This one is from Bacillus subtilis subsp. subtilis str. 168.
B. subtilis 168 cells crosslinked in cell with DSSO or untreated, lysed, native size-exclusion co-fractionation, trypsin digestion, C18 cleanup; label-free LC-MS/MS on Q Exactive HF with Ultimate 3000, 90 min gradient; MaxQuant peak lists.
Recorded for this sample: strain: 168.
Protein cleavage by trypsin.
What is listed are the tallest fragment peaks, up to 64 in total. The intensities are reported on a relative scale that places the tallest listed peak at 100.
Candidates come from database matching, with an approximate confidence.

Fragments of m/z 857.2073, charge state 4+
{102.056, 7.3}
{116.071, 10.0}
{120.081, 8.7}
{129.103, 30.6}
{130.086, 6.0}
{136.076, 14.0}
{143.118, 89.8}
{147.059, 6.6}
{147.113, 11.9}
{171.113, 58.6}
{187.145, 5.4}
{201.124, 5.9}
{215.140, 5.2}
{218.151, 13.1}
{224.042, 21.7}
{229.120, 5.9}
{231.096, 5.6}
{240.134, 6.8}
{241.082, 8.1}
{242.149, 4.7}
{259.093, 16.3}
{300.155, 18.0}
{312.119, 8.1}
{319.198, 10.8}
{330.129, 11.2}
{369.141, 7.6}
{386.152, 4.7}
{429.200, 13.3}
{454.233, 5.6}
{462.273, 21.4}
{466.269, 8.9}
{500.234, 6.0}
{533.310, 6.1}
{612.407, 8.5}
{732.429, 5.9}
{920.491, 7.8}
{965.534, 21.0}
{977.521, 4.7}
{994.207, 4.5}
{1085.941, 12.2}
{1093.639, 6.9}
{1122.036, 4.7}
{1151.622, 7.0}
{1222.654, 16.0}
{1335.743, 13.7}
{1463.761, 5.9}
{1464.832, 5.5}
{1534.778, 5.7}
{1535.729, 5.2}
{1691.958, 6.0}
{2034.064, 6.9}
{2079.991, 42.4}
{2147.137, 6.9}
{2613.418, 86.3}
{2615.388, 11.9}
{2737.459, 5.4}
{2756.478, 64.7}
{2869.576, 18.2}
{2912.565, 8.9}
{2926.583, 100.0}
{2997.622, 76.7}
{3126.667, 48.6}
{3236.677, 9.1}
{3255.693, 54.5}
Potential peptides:
1. AVEEAGIE[Methyl]PVDRPEIDVEKIEKGESLIFTAK 0.55
2. AVEEAGIEPVDRPE[Methyl]IDVEKIEKGESLIFTAK 0.10
3. AVEEAGIEPVD[Methyl]RPEIDVEKIEKGESLIFTAK 0.10
4. AVEEAGIEPVDR[Methyl]PEIDVEKIEKGESLIFTAK 0.05
Too few site-determining ions to place the modification firmly.
Observed mass: 3424.800 Da
Ion assignments under the best match:
{102.056, 7.3} imm E
{116.071, 10.0} unknown
{120.081, 8.7} imm F
{129.103, 30.6} y1-H2O
{130.086, 6.0} y1-NH3
{136.076, 14.0} unknown
{143.118, 89.8} a2
{147.059, 6.6} unknown
{147.113, 11.9} y1
{171.113, 58.6} b2
{187.145, 5.4} unknown
{201.124, 5.9} y2-NH3
{215.140, 5.2} unknown
{218.151, 13.1} y2
{224.042, 21.7} unknown
{229.120, 5.9} internal VE
{231.096, 5.6} internal EE-CO
{240.134, 6.8} unknown
{241.082, 8.1} internal EE-H2O
{242.149, 4.7} internal AGI
{259.093, 16.3} internal EE
{300.155, 18.0} b3
{312.119, 8.1} internal EEA-H2O
{319.198, 10.8} y3
{330.129, 11.2} internal EEA
{369.141, 7.6} unknown
{386.152, 4.7} unknown
{429.200, 13.3} b4
{454.233, 5.6} unknown
{462.273, 21.4} unknown
{466.269, 8.9} y4
{500.234, 6.0} b5
{533.310, 6.1} unknown
{612.407, 8.5} unknown
{732.429, 5.9} y13++
{920.491, 7.8} unknown
{965.534, 21.0} y9
{977.521, 4.7} unknown
{994.207, 4.5} unknown
{1085.941, 12.2} unknown
{1093.639, 6.9} y10
{1122.036, 4.7} unknown
{1151.622, 7.0} unknown
{1222.654, 16.0} unknown
{1335.743, 13.7} y12
{1463.761, 5.9} unknown
{1464.832, 5.5} unknown
{1534.778, 5.7} unknown
{1535.729, 5.2} unknown
{1691.958, 6.0} y15
{2034.064, 6.9} unknown
{2079.991, 42.4} unknown
{2147.137, 6.9} unknown
{2613.418, 86.3} y23
{2615.388, 11.9} unknown
{2737.459, 5.4} unknown
{2756.478, 64.7} y24
{2869.576, 18.2} y25
{2912.565, 8.9} unknown
{2926.583, 100.0} y26
{2997.622, 76.7} y27
{3126.667, 48.6} y28
{3236.677, 9.1} unknown
{3255.693, 54.5} y29